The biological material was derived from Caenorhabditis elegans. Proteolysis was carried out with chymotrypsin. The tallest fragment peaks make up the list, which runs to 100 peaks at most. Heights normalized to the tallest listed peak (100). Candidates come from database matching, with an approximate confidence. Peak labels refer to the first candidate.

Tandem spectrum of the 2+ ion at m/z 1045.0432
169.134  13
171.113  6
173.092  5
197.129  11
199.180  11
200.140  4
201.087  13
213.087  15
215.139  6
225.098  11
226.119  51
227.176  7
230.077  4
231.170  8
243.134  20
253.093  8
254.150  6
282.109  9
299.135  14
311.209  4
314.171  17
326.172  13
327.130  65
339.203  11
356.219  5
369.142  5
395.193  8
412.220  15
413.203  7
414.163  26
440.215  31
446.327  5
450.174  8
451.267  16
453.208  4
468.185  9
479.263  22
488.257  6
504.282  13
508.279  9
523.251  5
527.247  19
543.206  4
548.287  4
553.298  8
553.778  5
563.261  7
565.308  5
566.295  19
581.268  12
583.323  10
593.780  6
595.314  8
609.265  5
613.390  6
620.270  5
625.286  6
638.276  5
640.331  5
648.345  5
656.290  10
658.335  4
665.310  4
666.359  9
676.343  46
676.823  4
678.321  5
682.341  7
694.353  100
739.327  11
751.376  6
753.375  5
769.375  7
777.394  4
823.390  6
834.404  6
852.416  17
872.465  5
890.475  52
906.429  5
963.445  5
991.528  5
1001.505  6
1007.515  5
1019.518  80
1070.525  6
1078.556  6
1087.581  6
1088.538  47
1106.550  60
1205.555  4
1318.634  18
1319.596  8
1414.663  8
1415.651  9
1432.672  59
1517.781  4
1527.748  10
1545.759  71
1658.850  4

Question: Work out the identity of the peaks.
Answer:
231.170 → y2+
227.176 → b2+
479.263 → b4+
566.295 → b5+
694.353 → b6+
890.475 → b8+
1019.518 → b9+
1106.550 → b10+
553.778 → b10++
1318.634 → b12+
1432.672 → b13+
1545.759 → b14+
1658.850 → b15+
548.287 → b5-H2O+
676.343 → b6-H2O+
872.465 → b8-H2O+
1001.505 → b9-H2O+
1088.538 → b10-H2O+
1414.663 → b13-H2O+
1415.651 → b13-NH3+
1527.748 → b14-H2O+
199.180 → a2+
451.267 → a4+
666.359 → a6+
991.528 → a9+
1078.556 → a10+
169.134 → PV-CO internal
171.113 → AV internal
173.092 → EA-CO internal
197.129 → PV internal
201.087 → EA internal
213.087 → PD internal
215.139 → IE-CO internal
225.098 → HS internal
226.119 → QP internal
230.077 → DN internal
243.134 → IE internal
253.093 → DH internal
314.171 → IEA internal
326.172 → PVE internal
327.130 → PDN internal
356.219 → LIE internal
412.220 → SQPV internal
413.203 → PVES internal
414.163 → SPDN internal
440.215 → PDNL internal
453.208 → IDHS internal
468.185 → DHSQ internal
553.298 → PDNLI internal
625.286 → PVESPD internal
682.341 → PDNLIE internal

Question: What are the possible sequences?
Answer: IIDHSQPVESPDNLIEAVL
Confidence in the match: high
Other candidates: none

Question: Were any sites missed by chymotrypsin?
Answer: The sequence shows 1: after L14.

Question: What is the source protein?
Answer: Large ribosomal subunit protein mL44 (mrpl-44, P34384), residues 332 to 350.

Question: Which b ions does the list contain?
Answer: b2, b4, b5, b6, b8, b9, b10, b12, b13, b14 and b15.